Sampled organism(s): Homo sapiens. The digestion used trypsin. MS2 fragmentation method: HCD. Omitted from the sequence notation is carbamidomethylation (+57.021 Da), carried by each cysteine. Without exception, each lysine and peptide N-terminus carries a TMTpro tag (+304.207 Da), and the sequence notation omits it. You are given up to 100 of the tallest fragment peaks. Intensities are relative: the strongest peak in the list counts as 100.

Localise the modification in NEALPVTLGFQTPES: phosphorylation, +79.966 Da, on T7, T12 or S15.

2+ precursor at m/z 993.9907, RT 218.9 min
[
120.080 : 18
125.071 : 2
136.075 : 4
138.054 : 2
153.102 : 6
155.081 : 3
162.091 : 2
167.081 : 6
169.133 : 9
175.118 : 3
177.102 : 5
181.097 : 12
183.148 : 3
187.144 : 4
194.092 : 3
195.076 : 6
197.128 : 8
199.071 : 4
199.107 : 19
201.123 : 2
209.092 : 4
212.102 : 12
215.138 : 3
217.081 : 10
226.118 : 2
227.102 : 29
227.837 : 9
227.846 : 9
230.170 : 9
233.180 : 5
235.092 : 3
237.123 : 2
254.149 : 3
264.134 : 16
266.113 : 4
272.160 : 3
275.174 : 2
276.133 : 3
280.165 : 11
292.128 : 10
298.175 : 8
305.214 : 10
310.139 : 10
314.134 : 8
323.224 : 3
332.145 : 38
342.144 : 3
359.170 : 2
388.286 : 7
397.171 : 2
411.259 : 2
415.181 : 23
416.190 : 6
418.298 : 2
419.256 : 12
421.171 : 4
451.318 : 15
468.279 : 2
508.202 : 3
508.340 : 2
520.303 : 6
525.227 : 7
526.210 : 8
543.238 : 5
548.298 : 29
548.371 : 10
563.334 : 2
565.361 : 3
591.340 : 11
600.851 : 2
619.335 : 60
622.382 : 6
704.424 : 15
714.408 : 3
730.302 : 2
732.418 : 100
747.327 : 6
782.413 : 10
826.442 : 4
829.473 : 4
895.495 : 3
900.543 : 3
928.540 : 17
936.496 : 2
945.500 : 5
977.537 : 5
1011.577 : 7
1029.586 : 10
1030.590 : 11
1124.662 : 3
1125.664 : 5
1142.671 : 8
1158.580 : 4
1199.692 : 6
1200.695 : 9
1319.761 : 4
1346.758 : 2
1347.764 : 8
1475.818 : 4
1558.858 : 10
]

The site turns out to be T12: NEALPVTLGFQT(+79.97)PES. y2 at 235.092 and y3 at 332.145: consistent with T12, not with S15. What is seen for b7 at 1029.586, b8 at 1142.671 and b9 at 1199.692 fits T12 and does not fit T7.

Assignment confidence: confident, 99%
Assignments: immonium F (120.080), int. PV-CO (169.133), int. TL-CO (187.144), int. PV (197.128), int. PE-CO (199.107), int. VT (201.123), int. PE-H2O (209.092), int. TL (215.138), y2-H2O (217.081), int. PE (227.102), y2 (235.092), int. TLG-H2O (254.149), int. TLG (272.160), int. FQ (276.133), int. PVT-H2O (280.165), int. PVT (298.175), whole tag (305.214), y3-H2O (314.134), y3 (332.145), int. LPVT (411.259), y4-H3PO4 (415.181), b1 (419.256), int. PVTLG (468.279), a2 (520.303), y5-H3PO4 (543.238), b2 (548.298), a3 (591.340), b3 (619.335), a4 (704.424), b4-H2O (714.408), b4 (732.418), y7-H3PO4 (747.327), b5 (829.473), a6 (900.543), b6 (928.540), b7-H2O (1011.577), b7 (1029.586), b7+i (1030.590), b8-H2O (1124.662), b8 (1142.671), b9 (1199.692), b10 (1346.758)